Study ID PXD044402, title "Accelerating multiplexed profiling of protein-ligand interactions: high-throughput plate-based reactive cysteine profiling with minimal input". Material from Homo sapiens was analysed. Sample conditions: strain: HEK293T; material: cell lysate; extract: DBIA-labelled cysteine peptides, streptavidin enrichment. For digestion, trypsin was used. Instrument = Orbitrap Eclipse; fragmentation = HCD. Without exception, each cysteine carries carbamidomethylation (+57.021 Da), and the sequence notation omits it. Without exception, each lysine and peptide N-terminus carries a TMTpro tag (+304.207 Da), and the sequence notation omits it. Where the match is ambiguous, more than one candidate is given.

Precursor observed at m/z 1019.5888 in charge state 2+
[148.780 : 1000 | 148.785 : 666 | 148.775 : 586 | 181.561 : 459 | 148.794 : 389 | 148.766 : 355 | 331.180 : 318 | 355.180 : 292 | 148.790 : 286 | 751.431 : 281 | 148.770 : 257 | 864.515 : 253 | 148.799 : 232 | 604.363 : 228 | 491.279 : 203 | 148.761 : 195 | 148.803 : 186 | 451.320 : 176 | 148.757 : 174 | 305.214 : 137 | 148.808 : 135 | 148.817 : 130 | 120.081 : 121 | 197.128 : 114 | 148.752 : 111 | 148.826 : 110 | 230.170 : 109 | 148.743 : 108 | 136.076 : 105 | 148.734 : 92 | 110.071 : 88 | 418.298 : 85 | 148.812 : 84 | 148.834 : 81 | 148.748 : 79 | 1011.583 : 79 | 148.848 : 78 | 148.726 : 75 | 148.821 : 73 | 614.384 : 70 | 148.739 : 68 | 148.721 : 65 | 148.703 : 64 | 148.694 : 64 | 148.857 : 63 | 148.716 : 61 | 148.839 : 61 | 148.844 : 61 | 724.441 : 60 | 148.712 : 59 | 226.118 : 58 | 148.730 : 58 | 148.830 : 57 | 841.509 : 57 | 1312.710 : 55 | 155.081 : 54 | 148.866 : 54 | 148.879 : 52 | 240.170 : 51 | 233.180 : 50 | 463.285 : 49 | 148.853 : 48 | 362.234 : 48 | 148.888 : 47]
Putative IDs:
- GELFLFWNLYK [very high]
Precursor error: +2.2 ppm
Share of listed intensity explained: 18%
Bond coverage: 9 of 10
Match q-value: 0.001
Protein's organism: Homo sapiens
Stretches of unproven order: N8-L9
Fragment annotation:
751.43 b4
864.52 b5
604.36 b3
491.28 b2
451.32 y1
305.21 tag ion
120.08 F immonium
136.08 Y immonium
1011.58 b6
614.38 y2
841.51 y4
463.29 a2
362.23 b1